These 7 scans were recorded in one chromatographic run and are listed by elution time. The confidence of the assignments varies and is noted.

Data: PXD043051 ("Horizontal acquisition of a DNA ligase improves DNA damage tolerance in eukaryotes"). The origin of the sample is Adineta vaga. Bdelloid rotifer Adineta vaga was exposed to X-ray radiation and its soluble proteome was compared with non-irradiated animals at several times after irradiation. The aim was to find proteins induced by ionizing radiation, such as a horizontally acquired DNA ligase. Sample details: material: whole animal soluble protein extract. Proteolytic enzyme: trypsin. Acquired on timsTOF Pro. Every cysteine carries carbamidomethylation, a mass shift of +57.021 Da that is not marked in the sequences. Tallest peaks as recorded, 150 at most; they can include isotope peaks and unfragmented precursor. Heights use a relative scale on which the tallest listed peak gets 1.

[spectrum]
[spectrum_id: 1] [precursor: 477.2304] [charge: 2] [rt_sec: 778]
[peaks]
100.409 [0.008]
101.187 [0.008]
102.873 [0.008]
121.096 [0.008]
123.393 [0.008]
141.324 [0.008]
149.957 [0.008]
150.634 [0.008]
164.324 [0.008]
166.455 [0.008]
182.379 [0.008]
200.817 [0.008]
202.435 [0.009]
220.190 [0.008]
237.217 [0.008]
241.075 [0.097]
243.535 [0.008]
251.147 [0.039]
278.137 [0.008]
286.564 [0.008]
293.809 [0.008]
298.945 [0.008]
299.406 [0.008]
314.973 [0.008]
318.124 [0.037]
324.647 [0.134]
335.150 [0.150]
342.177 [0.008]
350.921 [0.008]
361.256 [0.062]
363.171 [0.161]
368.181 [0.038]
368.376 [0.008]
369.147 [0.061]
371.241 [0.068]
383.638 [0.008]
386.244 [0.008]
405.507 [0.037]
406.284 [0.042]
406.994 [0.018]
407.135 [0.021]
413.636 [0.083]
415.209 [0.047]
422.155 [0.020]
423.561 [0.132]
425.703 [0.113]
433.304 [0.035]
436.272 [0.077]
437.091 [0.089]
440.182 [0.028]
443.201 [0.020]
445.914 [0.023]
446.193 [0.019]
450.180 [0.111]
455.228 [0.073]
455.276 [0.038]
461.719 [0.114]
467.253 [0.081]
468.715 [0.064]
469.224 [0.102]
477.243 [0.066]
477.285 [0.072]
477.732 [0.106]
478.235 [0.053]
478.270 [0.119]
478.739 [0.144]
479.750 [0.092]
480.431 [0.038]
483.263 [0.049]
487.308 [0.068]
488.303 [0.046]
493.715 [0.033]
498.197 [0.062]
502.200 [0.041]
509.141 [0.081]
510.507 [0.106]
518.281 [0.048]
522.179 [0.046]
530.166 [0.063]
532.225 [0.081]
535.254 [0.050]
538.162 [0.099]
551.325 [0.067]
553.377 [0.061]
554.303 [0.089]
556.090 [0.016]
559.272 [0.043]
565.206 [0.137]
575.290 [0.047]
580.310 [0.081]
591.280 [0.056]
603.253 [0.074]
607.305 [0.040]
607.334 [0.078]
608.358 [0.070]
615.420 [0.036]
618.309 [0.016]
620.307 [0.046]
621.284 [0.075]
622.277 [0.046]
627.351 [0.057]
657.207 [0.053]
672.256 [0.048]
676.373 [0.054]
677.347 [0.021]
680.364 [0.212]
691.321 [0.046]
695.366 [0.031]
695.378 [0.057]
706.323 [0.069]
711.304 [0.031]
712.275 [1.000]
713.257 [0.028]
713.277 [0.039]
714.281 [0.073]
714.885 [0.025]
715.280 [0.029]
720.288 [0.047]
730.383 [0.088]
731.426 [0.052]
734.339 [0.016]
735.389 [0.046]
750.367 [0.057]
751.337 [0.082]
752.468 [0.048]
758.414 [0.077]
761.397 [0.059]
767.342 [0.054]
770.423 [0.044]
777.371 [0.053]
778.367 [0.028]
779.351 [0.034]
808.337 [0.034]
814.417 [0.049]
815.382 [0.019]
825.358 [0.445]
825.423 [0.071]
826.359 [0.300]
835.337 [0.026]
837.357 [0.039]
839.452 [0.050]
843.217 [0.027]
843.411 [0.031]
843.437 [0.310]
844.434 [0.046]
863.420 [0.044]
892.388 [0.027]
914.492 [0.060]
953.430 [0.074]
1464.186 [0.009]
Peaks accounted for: y2 +CR at 335.150, y3 +D at 450.180, y4 +D at 565.206, y5 +F at 712.275, y6 +L at 825.358, b6 at 779.351, y2-17 at 318.124, y6-17 at 808.337, b3-18 at 371.241, a3 at 361.256, p-17^2+ at 468.715, FDDC internal at 538.162, y5 iso1 at 713.277, y6 iso1 at 826.359
Sequence: KLFDDCR
Match probability: 0.95
Calculated mass: 952.4437 Da

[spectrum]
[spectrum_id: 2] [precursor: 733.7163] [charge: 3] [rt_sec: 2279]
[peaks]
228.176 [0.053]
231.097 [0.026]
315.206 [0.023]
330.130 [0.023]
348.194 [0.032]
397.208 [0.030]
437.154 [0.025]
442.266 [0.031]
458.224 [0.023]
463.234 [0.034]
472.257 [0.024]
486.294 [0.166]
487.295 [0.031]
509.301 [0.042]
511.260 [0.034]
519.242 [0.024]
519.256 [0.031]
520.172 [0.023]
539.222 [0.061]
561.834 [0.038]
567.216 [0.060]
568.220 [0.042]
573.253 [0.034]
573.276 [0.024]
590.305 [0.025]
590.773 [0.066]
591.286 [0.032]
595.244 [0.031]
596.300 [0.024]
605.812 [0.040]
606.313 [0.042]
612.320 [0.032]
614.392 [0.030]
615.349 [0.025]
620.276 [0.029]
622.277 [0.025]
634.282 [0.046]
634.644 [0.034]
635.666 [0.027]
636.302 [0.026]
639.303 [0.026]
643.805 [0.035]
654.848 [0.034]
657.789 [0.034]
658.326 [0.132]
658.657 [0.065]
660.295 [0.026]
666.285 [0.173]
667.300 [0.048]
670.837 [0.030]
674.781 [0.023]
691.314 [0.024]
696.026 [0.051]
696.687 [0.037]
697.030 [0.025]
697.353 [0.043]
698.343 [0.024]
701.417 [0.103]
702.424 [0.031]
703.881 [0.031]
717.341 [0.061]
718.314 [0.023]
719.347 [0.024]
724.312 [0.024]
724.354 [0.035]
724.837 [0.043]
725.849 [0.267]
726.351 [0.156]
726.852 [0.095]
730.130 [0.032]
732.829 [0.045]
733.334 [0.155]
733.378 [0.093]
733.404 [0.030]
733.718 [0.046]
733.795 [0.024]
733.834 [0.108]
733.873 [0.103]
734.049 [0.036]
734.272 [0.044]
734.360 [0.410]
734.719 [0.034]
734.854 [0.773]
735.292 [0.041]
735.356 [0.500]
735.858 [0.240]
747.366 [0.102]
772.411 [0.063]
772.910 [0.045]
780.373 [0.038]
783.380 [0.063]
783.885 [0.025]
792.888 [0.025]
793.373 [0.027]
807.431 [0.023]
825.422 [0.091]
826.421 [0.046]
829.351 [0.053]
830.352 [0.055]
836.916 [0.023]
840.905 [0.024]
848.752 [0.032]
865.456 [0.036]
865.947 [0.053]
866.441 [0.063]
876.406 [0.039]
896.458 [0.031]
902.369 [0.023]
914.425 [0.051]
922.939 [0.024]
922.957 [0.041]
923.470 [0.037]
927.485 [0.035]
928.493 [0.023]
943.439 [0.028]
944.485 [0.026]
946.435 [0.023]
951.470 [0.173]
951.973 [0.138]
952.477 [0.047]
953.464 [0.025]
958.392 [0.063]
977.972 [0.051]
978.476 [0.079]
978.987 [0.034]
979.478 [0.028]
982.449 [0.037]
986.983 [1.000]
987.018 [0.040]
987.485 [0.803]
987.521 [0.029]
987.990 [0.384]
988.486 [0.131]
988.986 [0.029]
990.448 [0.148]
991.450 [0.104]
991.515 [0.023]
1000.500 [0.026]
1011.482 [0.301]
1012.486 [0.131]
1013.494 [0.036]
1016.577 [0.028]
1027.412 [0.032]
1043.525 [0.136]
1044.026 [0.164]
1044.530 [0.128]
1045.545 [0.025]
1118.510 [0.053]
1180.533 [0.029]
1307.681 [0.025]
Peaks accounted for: none made
Sequence: none found

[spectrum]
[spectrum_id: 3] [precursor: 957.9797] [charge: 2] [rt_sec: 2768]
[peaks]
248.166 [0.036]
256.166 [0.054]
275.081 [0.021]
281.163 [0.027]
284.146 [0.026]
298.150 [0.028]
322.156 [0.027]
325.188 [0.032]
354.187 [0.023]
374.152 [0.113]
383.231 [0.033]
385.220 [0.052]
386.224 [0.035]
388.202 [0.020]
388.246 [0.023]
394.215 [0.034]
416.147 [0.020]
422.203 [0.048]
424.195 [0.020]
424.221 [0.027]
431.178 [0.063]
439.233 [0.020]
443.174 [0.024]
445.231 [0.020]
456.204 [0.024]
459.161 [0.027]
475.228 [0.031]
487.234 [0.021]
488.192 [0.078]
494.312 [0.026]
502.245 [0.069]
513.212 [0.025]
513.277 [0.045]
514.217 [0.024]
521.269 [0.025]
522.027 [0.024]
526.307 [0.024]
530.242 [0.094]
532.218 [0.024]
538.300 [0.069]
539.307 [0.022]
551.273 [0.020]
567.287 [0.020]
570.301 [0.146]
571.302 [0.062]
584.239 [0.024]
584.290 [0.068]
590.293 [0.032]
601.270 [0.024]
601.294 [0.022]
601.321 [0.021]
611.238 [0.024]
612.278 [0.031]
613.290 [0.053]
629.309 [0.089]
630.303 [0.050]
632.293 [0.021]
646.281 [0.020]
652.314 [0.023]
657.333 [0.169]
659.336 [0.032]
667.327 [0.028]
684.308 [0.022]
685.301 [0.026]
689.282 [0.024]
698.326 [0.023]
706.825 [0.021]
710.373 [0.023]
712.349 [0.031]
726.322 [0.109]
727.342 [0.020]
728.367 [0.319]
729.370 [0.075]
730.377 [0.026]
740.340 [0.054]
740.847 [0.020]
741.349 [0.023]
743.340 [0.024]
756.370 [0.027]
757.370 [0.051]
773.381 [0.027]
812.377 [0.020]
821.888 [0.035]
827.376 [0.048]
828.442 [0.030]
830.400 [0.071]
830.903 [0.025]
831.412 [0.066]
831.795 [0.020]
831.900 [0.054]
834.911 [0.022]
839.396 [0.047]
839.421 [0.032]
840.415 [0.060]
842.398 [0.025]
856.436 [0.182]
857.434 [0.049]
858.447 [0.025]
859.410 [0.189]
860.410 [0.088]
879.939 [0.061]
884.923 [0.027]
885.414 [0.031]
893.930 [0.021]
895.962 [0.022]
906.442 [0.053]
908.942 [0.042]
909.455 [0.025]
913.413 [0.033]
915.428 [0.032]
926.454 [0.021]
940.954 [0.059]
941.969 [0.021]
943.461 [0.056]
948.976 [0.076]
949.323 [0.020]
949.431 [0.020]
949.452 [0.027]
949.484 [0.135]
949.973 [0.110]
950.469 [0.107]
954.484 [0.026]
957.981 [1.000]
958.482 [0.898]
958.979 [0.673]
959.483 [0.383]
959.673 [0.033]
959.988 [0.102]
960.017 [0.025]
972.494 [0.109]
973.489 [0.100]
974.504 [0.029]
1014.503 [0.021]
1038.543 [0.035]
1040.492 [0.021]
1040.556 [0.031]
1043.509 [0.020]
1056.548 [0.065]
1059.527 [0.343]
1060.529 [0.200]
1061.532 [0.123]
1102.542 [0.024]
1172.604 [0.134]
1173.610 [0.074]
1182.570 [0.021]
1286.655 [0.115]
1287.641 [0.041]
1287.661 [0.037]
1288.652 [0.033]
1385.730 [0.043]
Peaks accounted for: none made
Sequence: not identified

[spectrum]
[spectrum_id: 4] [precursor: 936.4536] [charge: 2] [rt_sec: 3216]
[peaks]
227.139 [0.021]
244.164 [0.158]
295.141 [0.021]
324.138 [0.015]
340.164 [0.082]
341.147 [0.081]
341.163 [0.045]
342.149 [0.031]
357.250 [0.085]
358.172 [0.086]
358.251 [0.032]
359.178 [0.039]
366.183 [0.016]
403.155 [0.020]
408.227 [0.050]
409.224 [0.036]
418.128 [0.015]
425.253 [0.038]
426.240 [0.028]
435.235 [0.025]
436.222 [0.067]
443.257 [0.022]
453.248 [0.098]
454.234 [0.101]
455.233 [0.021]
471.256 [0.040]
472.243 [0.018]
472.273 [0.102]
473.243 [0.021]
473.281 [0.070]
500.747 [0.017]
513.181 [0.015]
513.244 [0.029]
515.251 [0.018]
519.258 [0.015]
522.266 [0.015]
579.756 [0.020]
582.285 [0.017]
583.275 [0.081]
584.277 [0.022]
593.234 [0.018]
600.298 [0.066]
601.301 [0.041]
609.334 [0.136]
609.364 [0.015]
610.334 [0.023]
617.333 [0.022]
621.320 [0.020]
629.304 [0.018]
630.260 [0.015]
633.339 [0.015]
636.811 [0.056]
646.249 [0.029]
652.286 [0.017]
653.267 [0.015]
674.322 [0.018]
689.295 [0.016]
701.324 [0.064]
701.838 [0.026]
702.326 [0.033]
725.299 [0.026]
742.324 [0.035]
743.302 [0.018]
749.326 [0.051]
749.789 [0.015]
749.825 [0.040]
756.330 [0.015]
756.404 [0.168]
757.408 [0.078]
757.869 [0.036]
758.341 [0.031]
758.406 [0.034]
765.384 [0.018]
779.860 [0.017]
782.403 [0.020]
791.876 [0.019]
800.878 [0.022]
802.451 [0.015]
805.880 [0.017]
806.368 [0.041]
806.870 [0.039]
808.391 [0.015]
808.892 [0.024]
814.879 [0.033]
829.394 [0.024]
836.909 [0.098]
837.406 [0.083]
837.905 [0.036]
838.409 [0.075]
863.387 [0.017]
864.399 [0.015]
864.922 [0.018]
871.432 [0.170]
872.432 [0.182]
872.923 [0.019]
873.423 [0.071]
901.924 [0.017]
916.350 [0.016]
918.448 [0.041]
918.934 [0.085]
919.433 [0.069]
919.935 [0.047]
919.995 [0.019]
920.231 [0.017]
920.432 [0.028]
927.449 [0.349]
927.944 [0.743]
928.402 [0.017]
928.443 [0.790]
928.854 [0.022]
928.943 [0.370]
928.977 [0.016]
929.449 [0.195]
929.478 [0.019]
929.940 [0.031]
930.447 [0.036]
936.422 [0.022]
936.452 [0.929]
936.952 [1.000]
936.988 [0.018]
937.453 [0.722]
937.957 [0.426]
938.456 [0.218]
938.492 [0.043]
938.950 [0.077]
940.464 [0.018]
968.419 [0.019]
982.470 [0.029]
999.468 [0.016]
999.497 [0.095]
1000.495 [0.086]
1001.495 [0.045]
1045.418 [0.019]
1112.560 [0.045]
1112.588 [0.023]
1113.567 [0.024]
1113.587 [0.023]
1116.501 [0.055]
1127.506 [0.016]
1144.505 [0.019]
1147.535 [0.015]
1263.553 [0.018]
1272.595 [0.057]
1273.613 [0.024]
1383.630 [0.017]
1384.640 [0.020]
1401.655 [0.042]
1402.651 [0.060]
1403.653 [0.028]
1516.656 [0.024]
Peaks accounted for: none made
Sequence: no confident match

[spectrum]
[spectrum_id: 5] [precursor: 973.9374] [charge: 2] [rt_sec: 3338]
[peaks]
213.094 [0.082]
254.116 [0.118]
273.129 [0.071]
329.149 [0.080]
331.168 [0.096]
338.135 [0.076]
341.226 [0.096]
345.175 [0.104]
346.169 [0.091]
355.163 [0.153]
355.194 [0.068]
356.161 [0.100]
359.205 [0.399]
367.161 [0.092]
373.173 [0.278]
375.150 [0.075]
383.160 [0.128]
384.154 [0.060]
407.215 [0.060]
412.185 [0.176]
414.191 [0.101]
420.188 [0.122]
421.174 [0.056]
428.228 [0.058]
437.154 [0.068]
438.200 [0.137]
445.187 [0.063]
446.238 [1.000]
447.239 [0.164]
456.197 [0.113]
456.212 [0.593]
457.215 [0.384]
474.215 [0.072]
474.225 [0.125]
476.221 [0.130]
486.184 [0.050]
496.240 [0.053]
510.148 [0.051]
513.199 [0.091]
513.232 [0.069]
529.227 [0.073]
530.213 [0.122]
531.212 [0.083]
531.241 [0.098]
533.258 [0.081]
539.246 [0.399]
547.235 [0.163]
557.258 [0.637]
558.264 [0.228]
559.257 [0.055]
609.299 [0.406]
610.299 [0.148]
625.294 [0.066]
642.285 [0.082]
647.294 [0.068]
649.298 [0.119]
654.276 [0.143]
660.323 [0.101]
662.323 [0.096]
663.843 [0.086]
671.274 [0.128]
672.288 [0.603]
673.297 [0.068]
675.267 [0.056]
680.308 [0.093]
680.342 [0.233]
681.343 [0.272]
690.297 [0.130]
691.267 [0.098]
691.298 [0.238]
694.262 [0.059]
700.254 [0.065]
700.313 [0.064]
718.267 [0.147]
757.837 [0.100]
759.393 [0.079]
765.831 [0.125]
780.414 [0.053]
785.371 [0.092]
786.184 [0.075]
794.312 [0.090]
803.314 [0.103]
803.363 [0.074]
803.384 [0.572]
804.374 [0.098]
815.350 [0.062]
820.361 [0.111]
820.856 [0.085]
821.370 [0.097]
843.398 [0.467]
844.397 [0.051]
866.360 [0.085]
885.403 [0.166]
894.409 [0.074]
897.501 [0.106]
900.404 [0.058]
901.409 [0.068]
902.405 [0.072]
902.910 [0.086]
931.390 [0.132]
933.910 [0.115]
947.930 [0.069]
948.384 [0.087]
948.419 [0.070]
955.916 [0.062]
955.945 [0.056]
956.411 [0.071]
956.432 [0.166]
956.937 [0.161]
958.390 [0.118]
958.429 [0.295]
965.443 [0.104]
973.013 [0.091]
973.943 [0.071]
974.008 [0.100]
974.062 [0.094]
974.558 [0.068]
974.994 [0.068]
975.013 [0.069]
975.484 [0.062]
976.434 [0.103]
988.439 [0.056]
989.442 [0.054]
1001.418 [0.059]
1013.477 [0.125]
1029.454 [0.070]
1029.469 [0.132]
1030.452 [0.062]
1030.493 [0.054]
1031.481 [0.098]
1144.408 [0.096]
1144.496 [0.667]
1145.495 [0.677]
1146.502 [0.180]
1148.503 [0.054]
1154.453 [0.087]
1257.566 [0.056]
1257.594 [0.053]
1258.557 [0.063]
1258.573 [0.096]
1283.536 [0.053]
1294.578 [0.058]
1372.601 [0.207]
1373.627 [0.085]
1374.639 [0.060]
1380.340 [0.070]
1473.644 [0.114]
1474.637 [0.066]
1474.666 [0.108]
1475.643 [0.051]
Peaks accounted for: none made
Sequence: unidentified

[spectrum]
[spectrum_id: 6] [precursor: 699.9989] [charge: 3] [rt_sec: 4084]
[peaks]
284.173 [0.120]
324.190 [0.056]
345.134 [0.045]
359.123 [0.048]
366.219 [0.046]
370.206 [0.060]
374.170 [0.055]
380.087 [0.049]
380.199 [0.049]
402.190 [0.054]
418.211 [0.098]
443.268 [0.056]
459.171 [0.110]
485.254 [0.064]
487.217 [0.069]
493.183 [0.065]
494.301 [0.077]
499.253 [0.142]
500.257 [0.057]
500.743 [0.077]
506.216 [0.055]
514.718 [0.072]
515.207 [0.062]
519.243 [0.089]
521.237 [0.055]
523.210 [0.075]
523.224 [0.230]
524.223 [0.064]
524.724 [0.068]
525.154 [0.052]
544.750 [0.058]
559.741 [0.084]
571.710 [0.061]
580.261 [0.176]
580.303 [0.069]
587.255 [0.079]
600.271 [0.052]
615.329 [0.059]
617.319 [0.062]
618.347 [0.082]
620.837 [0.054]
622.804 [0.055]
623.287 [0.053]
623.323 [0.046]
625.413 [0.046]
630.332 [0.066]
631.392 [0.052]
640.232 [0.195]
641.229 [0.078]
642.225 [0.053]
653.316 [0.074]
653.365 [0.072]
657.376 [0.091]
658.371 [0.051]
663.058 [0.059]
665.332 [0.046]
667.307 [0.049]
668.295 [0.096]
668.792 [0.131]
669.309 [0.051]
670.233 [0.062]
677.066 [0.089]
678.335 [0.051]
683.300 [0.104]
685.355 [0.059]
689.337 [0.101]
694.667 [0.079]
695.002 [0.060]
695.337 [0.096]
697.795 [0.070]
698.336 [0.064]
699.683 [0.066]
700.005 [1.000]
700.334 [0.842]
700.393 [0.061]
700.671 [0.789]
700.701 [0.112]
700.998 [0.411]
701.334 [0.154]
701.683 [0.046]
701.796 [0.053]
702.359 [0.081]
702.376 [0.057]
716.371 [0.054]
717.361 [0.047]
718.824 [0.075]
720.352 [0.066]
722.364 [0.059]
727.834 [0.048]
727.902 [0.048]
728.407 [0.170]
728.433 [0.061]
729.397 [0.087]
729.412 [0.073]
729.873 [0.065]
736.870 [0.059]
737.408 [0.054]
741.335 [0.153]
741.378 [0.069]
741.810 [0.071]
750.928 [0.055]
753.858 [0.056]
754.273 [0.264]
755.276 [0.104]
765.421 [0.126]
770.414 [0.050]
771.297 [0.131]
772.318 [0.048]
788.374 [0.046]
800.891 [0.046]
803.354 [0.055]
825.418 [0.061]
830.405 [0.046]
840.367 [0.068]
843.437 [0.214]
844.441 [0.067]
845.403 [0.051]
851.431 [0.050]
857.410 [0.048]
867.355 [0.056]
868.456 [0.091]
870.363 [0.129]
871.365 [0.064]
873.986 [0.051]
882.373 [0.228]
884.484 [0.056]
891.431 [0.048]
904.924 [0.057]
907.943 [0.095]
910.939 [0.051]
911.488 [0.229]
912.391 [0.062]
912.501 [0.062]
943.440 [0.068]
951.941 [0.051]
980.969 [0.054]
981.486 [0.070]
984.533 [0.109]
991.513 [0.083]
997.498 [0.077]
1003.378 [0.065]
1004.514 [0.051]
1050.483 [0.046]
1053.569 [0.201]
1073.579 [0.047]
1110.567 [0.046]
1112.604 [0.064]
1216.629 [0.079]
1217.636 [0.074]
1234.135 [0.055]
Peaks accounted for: none made
Sequence: unassigned

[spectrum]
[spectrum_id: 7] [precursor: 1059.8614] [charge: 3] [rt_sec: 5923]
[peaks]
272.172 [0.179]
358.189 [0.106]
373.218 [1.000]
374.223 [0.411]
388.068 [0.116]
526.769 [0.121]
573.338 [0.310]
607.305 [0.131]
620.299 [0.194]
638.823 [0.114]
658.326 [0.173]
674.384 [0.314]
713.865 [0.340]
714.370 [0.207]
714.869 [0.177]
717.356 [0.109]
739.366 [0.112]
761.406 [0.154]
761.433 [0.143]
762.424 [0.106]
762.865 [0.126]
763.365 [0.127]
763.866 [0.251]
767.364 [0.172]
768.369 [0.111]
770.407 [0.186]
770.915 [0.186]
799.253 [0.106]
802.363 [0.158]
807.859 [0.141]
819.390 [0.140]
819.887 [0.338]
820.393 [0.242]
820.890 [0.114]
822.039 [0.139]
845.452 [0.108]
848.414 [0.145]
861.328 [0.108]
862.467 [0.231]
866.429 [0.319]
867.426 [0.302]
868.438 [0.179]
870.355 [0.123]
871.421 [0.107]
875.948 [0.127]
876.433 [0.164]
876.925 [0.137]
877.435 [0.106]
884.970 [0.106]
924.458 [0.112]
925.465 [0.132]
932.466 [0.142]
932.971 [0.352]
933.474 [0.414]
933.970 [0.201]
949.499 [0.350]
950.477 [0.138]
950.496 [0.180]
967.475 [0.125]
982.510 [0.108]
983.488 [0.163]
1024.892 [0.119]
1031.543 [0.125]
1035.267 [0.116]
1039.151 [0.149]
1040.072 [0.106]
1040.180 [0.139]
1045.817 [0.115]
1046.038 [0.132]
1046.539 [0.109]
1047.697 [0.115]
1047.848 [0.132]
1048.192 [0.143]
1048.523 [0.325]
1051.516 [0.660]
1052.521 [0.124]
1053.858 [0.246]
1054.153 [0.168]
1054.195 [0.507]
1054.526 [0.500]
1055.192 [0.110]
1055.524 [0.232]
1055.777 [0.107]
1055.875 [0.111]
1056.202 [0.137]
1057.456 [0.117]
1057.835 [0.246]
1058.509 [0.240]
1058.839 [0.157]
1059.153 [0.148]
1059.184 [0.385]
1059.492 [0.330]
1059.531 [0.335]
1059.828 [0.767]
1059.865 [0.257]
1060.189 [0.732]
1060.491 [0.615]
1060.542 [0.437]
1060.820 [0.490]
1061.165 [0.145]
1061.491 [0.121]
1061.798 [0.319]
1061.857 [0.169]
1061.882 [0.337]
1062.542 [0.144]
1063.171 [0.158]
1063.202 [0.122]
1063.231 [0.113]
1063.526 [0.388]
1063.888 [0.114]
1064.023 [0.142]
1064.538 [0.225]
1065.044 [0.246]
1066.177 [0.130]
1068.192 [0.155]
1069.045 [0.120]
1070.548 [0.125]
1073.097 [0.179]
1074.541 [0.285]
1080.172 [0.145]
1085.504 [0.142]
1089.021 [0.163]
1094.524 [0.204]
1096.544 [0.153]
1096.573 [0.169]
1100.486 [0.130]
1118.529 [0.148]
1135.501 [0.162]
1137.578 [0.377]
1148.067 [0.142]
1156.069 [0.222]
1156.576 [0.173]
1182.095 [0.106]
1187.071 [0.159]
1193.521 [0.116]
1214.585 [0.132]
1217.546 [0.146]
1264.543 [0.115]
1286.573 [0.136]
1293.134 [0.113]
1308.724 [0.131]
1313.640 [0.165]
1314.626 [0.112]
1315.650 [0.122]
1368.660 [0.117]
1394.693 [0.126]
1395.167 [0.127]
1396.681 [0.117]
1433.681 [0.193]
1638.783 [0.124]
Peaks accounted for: y23^3+ at 983.488, b10-18 at 1070.548, b12-17 at 1313.640, p-17^3+ at 1053.858, p^3+ at 1059.531, p-17^3+ iso1 at 1054.195, p-17^3+ iso2 at 1054.526, p^3+ iso1 at 1059.865
Sequence: DLIDLSNGFINQFNSPFWFERKWFR selected as M+1
Match probability: 0.30
Other contenders: none of these (confidence 0.70)